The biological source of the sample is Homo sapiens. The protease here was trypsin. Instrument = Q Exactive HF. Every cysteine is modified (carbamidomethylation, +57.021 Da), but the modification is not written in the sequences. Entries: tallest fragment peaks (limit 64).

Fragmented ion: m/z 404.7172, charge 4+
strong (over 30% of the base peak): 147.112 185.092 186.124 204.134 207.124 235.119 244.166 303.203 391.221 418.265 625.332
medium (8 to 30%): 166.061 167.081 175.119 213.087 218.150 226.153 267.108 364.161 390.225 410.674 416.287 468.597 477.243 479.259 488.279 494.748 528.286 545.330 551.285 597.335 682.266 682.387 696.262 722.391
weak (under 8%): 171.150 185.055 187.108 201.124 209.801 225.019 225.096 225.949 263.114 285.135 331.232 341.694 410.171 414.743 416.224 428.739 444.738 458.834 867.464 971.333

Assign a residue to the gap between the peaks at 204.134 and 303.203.
Spacing 99.069 -> valine (V), residue mass 99.068.

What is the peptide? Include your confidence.
DPPHRPHPHELVGK (almost certain, 99%)

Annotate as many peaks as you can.
625.332 internal PHRPH; 185.092 a2; 204.134 y2; 147.112 y1; 186.124 y2-H2O; 391.221 internal PHR; 303.203 y3; 545.330 y5; 364.161 internal PHE; 416.287 y4; 390.225 y7^2; 213.087 b2; 477.243 internal PHEL; 468.597 y12^3; 682.387 y6; 479.259 internal HELV; 341.694 y6^2; 187.108 y2-NH3

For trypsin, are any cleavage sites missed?
The peptide contains none.